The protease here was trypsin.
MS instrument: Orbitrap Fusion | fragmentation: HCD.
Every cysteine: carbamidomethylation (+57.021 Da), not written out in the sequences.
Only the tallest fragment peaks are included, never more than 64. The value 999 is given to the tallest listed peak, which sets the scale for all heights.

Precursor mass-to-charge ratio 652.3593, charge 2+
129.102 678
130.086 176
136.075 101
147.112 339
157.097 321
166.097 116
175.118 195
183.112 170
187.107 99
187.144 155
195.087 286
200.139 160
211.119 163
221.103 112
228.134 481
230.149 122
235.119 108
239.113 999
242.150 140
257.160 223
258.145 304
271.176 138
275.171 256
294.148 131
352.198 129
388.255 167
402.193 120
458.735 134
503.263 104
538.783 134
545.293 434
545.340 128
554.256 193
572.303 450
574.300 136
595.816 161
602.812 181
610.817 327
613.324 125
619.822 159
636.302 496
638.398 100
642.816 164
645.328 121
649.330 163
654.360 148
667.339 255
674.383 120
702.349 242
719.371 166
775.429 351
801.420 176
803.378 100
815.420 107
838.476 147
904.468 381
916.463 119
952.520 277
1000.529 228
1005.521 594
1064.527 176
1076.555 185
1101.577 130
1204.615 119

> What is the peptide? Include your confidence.
LTHNAEHLLQK
Probability: 99%
Alternatives: -

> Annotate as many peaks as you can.
y1 147.112
y2 275.171
y3 388.255
y5 638.398
y7 838.476
y8 952.520
y9²⁺ 545.293
y10²⁺ 595.816
b3 352.198
b7 803.378
b7²⁺ 402.193
b8 916.463
b8²⁺ 458.735
y1-H2O 129.102
y1-NH3 130.086
y2-H2O 257.160
y2-NH3 258.145
a2 187.144
Probable co-eluting peptide: HTSVEIPASSM(+15.99)K (2+, m/z 651.82): b2 239.113, y2 294.148, b5 554.256, y6 636.302, b6 667.339, y10 1064.527